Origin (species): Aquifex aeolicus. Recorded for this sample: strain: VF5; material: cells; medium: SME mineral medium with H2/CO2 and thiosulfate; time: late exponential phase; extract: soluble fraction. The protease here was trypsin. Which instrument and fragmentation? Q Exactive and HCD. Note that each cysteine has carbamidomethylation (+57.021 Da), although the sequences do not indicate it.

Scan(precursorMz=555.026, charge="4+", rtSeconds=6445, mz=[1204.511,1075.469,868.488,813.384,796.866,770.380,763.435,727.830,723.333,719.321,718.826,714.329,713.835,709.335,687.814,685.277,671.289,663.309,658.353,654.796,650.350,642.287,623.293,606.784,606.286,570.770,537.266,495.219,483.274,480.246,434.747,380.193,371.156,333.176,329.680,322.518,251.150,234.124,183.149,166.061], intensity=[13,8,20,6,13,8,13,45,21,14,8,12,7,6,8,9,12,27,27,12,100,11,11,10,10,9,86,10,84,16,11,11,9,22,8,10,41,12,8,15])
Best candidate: IHEDFKPGTDANEILGFGEK [very strong, 99%]
Modifications: none; Calculated mass: 2216.0750 Da; Share of listed intensity explained: 59%; Backbone bonds with an ion: 13 of 19; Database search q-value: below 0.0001; Protein match: Phenylalanine--tRNA ligase beta subunit (pheT, O67620); Species: Aquifex aeolicus; Measured neutral mass: 2216.075 Da; Stretches of unproven order: I1-H2, P7-D10, G18-K20
Peak assignments:
251.150,b2
333.176,y3
371.156,internal PGTD
380.193,b3
480.246,y4
495.219,b4
537.266,y5
570.770,b10++
606.286,b11++
606.784,b11++ M+1
642.287,b5
650.350,y6
654.796,b12-NH3++
663.309,b12++
718.826,b13-H2O++
719.321,b13-NH3++
727.830,b13++
763.435,y7
770.380,b6